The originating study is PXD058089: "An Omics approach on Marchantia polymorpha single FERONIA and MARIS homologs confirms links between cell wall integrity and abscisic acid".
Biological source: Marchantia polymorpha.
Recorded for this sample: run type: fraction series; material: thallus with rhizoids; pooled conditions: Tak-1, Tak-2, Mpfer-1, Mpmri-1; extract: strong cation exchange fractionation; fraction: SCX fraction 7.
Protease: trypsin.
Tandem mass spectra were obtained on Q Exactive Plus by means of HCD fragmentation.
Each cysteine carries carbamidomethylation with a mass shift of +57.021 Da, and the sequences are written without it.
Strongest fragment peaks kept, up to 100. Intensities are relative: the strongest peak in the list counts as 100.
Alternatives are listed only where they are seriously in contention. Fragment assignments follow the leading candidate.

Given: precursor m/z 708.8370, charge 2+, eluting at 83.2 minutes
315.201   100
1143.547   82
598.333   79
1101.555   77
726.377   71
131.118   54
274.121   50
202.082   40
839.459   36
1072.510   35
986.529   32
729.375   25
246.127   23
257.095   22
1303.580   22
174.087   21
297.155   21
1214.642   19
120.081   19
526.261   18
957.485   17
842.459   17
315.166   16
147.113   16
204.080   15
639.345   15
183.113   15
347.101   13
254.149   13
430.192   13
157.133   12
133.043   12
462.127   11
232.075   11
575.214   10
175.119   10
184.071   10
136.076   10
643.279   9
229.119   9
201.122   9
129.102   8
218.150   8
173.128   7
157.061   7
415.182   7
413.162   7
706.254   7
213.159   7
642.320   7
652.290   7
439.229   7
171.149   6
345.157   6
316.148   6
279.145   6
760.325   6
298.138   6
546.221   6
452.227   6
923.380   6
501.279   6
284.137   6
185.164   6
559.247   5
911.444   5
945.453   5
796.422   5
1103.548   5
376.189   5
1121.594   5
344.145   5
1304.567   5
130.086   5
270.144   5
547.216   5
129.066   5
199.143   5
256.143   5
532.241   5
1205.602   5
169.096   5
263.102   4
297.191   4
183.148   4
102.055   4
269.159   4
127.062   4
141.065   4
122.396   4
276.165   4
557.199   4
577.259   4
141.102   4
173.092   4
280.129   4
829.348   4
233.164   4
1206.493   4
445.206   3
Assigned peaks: y3 315.201, y10 1143.547, y5 598.333, b2 274.121, y9 1072.510, y6 729.375, a2 246.127, y11 1303.580, y8 957.485, y7 842.459, y1 147.113, int. CAD 347.101, Imm-C(cam) 133.043, int. CADD 462.127, b5 575.214, y11-H2O++ 643.279, y2-NH3 201.122, y1-H2O 129.102, y2 218.150, int. ADDL 415.182, y11++ 652.290, b3 345.157, int. PWPA 452.227, y4 501.279, int. DDL 344.145, y1-NH3 130.086, a5 547.216, y3-H2O 297.191, b5-H2O 557.199
Proposed peptides:
1. ICADDLMPWPAK: confident, 99%
Molecular formula: C63H97N15O18S2
Bond coverage: 11 of 11
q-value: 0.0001
Stretches of unproven order: none